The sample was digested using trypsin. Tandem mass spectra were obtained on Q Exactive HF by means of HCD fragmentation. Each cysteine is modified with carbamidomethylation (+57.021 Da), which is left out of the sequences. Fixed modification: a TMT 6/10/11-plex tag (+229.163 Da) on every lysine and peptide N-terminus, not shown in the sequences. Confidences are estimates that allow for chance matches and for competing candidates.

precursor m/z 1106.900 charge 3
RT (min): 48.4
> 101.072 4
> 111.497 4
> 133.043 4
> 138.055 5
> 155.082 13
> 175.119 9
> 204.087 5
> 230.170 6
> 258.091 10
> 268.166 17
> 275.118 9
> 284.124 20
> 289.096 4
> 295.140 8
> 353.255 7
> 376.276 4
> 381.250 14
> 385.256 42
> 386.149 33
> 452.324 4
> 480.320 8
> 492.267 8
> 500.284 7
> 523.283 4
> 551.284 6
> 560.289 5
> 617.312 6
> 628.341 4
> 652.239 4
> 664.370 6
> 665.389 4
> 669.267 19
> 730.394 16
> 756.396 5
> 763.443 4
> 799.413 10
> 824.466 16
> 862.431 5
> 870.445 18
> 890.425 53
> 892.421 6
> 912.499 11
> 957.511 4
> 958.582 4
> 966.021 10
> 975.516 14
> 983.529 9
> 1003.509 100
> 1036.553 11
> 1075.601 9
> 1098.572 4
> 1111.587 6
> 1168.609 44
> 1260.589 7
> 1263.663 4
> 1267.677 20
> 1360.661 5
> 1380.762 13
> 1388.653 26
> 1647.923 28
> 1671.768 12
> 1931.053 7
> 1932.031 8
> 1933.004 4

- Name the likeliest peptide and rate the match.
  #1 DSQGLCIPCQPGEPGLLVGQINQQDPLR	0.99

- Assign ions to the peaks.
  {"y_1 +R": 175.119, "y_3 +PL": 385.256, "y_4 +D": 500.284, "y_5 +Q": 628.341, "y_6 +Q": 756.396, "y_7 +N": 870.445, "y_8 +I": 983.529, "y_8++": 492.267, "y_9 +Q": 1111.587, "y_10 +G": 1168.609, "y_11 +V": 1267.677, "y_12 +L": 1380.762, "y_15 +PGL": 1647.923, "y_15++": 824.466, "y_18 +PGE": 1931.053, "y_18++": 966.021, "b_3 +DSQ": 560.289, "b_4 +G": 617.312, "b_5 +L": 730.394, "b_6 +C": 890.425, "b_7 +I": 1003.509, "b_9 +PC": 1260.589, "b_10 +Q": 1388.653, "b_13 +PGE": 1671.768, "y_18-NH3++": 957.511, "a_6": 862.431, "a_7": 975.516, "a_10": 1360.661, "int(PG)": 155.082, "int(PC)": 258.091, "int(PGL)": 268.166, "int(PGE)": 284.124, "int(CQ)": 289.096, "int(PGLL)": 381.250, "int(PCQ)": 386.149, "int(PGLLV)": 480.320, "int(PGEPGL)": 551.284, "int(PCQPGE)": 669.267, "imm(Q)": 101.072, "imm(C(cam))": 133.043, "intact tag": 230.170}